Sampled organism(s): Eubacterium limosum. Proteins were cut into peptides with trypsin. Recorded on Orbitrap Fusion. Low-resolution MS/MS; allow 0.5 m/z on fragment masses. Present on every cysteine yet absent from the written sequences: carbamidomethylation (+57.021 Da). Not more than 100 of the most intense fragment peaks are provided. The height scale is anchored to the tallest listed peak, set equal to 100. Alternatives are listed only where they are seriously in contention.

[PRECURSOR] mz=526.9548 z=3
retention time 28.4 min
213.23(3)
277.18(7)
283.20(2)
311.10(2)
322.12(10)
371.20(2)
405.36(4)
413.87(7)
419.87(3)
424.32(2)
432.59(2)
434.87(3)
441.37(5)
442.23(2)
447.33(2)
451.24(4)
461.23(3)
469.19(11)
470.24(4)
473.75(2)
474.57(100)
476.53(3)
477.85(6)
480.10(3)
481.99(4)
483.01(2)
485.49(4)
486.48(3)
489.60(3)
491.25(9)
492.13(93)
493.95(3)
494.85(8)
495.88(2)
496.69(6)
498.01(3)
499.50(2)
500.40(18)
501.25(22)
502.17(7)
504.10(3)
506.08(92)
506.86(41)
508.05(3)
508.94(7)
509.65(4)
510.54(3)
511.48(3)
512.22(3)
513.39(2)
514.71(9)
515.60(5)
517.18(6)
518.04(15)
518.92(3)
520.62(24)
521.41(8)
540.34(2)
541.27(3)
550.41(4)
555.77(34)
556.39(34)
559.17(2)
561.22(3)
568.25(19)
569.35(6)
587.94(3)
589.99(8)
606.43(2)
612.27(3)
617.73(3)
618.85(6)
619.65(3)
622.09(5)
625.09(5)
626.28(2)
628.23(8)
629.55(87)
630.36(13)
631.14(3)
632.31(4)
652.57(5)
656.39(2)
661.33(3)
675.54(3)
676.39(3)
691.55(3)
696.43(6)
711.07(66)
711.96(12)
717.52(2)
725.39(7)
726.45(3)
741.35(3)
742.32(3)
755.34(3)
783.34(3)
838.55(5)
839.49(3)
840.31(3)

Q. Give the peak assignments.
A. {"322.12": "b3", "469.19": "b4", "470.24": "b4 isotope", "474.57": "y12+++", "500.40": "y4-H2O", "501.25": "y4-NH3", "502.17": "y4-NH3 isotope", "506.08": "y9++", "555.77": "y10++", "568.25": "b5", "569.35": "b5 isotope", "629.55": "y11++", "711.07": "y12++"}

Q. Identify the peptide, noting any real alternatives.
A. SAYFVGKPNPLMVR
Conf.: firm, 99%

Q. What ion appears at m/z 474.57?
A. The m/z 474.57 peak is y12+++, meaning the last 12 residues (YFVGKPNPLMVR), charge 3+.

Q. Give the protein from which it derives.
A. HAD-IIA family hydrolase (PTZ04_19165, A0ABT5UTT3), residues 183 to 196; the same sequence is also encoded elsewhere (other genes: 2).

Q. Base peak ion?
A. The ion y12+++ accounts for m/z 474.57: the last 12 residues (YFVGKPNPLMVR), charge 3+.

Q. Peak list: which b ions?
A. b3, b4 and b5.